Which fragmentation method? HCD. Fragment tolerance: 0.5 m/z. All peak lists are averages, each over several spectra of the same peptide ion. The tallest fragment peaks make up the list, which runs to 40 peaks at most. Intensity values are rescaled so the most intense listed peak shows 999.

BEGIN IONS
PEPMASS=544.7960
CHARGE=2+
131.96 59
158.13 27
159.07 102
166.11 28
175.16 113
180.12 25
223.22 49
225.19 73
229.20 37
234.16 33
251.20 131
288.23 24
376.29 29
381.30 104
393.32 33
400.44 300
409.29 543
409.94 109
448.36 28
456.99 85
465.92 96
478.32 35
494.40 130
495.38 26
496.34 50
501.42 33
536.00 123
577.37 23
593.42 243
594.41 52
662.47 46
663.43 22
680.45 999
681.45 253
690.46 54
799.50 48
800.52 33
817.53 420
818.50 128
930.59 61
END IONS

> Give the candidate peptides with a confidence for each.
SALHSVTFAR (very strong)

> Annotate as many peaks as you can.
158.13 [y1-NH3], 159.07 [b2], 175.16 [y1], 229.20 [y2-NH3], 288.23 [y5-H2O++], 376.29 [y3-NH3], 381.30 [a4], 393.32 [y3], 400.44 [y7-H2O++], 409.29 [b4], 456.99 [y8-H2O++], 465.92 [y8++], 478.32 [b5-H2O], 494.40 [y4], 495.38 [y4 13C], 496.34 [b5], 501.42 [y9++], 536.00 [precursor-H2O++], 577.37 [b6-H2O], 593.42 [y5], 594.41 [y5 13C], 662.47 [y6-H2O], 680.45 [y6], 681.45 [y6 13C], 799.50 [y7-H2O], 817.53 [y7], 818.50 [y7 13C], 930.59 [y8]

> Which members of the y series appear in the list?
y1, y3, y4, y5, y6, y7, y8 and y9.